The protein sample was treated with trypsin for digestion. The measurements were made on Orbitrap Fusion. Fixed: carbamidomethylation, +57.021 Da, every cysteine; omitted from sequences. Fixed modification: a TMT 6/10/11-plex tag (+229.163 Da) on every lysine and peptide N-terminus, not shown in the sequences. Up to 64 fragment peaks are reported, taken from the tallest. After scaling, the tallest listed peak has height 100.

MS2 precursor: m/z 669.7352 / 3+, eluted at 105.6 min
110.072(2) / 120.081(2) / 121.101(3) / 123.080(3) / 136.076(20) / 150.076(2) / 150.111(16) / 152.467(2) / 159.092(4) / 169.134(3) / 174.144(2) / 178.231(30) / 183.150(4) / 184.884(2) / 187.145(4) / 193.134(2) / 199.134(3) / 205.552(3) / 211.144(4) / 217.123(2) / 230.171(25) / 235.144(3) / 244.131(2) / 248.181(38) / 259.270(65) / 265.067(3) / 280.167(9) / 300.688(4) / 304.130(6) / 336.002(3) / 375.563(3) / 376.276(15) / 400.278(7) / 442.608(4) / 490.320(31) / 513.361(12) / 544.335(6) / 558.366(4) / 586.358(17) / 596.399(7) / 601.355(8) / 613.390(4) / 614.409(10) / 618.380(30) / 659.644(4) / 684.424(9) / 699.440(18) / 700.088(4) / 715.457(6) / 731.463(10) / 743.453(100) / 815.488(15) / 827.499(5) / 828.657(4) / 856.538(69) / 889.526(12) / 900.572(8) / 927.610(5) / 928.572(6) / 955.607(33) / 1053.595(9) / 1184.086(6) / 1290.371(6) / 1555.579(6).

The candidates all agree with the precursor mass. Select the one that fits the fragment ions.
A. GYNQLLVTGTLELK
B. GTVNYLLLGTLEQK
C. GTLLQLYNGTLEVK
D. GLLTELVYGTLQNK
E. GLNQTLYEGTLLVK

D, namely GLLTELVYGTLQNK. b and y ions matched in the spectrum: 1 for A, 2 for B, 2 for C, 11 for D and 2 for E.

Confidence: high, 99%
What each peak is: immonium Y at 136.08; intact tag at 230.17; y1 at 376.28; b2 at 400.28; y2 at 490.32; b3 at 513.36; b4-H2O at 596.40; y3-NH3 at 601.36; b4 at 614.41; y3 at 618.38; a5 at 715.46; y4 at 731.46; b5 at 743.45; y5-NH3 at 815.49; b6 at 856.54; y6 at 889.53; a7 at 927.61; b7 at 955.61